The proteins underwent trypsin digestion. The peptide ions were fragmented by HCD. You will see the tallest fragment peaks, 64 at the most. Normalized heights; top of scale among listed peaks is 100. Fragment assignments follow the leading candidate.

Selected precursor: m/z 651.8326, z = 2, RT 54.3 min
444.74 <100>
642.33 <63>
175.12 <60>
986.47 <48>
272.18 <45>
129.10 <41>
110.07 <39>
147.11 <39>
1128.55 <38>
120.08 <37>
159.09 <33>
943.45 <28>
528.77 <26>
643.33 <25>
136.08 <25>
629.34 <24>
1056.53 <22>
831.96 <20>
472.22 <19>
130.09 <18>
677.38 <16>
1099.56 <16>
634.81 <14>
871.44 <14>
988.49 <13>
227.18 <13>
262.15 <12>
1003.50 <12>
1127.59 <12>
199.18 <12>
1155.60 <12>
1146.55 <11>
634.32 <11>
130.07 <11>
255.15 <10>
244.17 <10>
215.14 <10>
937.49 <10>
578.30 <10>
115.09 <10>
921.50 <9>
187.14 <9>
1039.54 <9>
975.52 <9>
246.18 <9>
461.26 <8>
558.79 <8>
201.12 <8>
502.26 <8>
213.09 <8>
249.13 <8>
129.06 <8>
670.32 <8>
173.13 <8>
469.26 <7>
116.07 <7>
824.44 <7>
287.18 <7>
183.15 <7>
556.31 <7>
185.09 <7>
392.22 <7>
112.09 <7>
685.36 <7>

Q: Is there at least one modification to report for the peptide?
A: The answer is no.

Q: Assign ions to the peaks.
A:
175.12 y1
287.18 y4++
444.74 y6++
1003.50 y7
558.79 y8++
1128.55 b8
685.36 y5-NH3
871.44 y6-NH3
986.47 y7-NH3
1099.56 y8-NH3
272.18 a2
643.33 precursor-NH3++
112.09 R-NH3 immonium
159.09 W immonium

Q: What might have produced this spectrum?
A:
- WIDWERLER: high, 99%

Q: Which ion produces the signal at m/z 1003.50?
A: m/z: 1003.50 | Ion: y7 | Description: the last 7 residues (DWERLER), charge 1+

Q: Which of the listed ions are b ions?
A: b8.

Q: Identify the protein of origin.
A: Protein kinase C gamma type (PRKCG, P05129, Homo sapiens), residues 616 to 624 (shared; other genes: 1).

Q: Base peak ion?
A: The identity of the m/z 444.74 peak is y6++: the last 6 residues (WERLER), charge 2+.